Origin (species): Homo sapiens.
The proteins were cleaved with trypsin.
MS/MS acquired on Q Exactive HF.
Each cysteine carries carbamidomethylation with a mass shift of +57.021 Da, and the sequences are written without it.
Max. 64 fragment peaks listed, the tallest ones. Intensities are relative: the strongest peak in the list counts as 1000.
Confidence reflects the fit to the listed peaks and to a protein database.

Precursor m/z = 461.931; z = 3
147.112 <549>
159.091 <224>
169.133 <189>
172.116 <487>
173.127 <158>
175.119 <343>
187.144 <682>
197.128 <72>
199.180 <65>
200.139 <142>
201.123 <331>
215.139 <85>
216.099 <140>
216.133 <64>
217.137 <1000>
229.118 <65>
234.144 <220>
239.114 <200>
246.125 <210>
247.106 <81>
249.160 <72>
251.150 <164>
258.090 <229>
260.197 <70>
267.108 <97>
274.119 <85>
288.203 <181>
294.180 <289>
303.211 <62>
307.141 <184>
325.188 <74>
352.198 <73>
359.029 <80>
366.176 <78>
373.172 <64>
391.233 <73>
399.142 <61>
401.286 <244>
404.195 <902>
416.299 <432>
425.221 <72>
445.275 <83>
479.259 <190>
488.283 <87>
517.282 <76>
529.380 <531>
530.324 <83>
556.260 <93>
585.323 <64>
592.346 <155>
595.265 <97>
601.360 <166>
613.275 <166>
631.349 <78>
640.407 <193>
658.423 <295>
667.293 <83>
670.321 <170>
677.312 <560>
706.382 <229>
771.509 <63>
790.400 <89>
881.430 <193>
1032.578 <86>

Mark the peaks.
[(147.112, "y1"), (303.211, "y2"), (416.299, "y3"), (529.380, "y4"), (658.423, "y5"), (771.509, "y6"), (1032.578, "y8"), (585.323, "y9²⁺"), (215.139, "b2"), (352.198, "b3"), (613.275, "b5"), (307.141, "b5²⁺"), (200.139, "y3-NH3²⁺"), (640.407, "y5-H2O"), (197.128, "b2-H2O"), (595.265, "b5-H2O"), (187.144, "a2"), (399.142, "internal HTC")]

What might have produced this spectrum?
TLHTCLELLRK (prob. 99%)

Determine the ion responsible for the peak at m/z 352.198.
The identity of the m/z 352.198 peak is b3: the first 3 residues (TLH), charge 1+.